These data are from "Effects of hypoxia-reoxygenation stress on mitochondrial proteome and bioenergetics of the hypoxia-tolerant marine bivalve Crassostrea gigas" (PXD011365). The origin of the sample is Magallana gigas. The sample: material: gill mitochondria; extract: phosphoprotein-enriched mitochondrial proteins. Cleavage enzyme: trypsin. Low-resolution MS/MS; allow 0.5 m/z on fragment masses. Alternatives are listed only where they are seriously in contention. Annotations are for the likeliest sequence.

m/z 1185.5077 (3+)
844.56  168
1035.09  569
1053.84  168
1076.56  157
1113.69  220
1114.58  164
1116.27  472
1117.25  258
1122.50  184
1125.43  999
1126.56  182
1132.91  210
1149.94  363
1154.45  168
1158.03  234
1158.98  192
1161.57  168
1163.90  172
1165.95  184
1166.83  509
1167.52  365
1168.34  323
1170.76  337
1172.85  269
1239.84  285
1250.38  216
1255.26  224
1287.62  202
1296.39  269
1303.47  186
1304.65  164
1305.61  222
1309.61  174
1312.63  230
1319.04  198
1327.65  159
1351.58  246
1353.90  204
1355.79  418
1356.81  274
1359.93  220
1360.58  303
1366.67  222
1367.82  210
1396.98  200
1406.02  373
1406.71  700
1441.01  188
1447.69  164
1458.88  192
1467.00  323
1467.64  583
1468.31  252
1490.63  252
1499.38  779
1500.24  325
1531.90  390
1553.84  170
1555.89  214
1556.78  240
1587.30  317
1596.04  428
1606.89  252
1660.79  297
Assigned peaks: y9 (1076.56), y20 2+ (1125.43), y22 2+ (1255.26), y23 2+ (1312.63), y25 2+ (1406.71), y26 2+ (1499.38), y28 2+ (1606.89), b7 (844.56), b11 (1305.61), b18 2+ (1053.84), b24 2+ (1360.58), b26 2+ (1467.64), b28 2+ (1596.04), b29 2+ (1660.79), b28-H2O 2+ (1587.30), b11-H2O or b23-H2O 2+ (1287.62)
Possible sequences:
1) DNLTLWTSDMQGEDSEQRGGEQ(+0.98)LQDVEQEES [40%]
2) DNLTLWTSDMQGEDSEQ(+0.98)RGGEQLQDVEQEES [35%]
3) DNLTLWTSDMQGEDSEQRGGEQLQ(+0.98)DVEQEES [10%]
4) anything else [15%]
Same sequence; the site is what is uncertain.
Measured neutral mass: 3553.501 Da